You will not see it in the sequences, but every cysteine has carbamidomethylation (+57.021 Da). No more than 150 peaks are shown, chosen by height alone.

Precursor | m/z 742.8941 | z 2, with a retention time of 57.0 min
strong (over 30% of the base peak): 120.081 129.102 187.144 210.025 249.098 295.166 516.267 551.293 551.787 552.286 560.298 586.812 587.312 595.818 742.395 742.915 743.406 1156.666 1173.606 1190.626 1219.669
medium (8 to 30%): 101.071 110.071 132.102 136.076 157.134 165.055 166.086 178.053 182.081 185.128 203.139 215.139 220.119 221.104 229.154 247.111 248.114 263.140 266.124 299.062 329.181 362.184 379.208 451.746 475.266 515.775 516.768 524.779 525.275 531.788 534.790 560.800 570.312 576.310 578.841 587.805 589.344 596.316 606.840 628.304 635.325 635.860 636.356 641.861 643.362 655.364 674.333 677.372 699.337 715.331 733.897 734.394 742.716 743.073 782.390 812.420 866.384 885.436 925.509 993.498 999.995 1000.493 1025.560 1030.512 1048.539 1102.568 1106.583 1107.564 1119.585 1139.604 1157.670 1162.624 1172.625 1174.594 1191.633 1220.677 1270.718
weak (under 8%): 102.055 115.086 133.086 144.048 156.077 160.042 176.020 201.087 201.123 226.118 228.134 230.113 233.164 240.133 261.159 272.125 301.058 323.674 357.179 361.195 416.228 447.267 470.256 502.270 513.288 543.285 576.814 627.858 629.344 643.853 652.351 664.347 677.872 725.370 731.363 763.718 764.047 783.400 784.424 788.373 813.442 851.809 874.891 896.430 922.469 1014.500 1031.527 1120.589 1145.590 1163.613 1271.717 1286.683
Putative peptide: QHLIAREAEAAIY, 0.99
Modifications: none
Formula: C66H105N19O20
Theoretical neutral mass: 1483.7783 Da
Precursor error: -3.1 ppm
Bonds covered: 8 of 12
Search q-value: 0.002
Cleavage: one end was not made by the enzyme
Annotation: 551.787 = b10-NH3^2; 586.812 = b11-H2O^2; 551.293 = b10-H2O^2; 587.312 = b11-H2O^2 isotope; 516.267 = b9-NH3^2; 1190.626 = b11; 560.298 = b10^2; 595.818 = b11^2; 552.286 = b10-NH3^2 isotope; 249.098 = b2-NH3; 1173.606 = b11-NH3; 1219.669 = y11; 295.166 = y2; 182.081 = y1; 516.768 = b9-NH3^2 isotope; 1191.633 = b11 isotope; 248.114 = b2-H2O; 136.076 = imm(Y); 596.316 = b11^2 isotope; 266.124 = b2; 1106.583 = y10; 379.208 = b3; 993.498 = y9; 560.800 = b10^2 isotope; 451.746 = b8-NH3^2; 515.775 = b9-H2O^2; 110.071 = imm(H); 524.779 = b9^2; 362.184 = b3-NH3; 1220.677 = y11 isotope; 1172.625 = b11-H2O; 157.134 = IA-CO internal; 1162.624 = a11; 1119.585 = b10; 1102.568 = b10-NH3; 185.128 = IA internal; 475.266 = b4-NH3; 101.071 = a1; 201.087 = EA internal; 272.125 = AEA internal; 361.195 = b3-H2O; 102.055 = imm(E); 922.469 = y8; 416.228 = b7-NH3^2; 1120.589 = b10 isotope; 1286.683 = b12-NH3

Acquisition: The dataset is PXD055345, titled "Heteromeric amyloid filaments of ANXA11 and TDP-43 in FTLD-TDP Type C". The sample under study is from Homo sapiens. The sample: material: prefrontal cortex, sarkosyl-insoluble filament extract; clinical group: FTLD-TDP type C; extract: sarkosyl-insoluble, chymotrypsin digest; fraction: 3. Cleavage enzyme: chymotrypsin. Fragment spectra were generated by HCD and measured on Q Exactive Plus.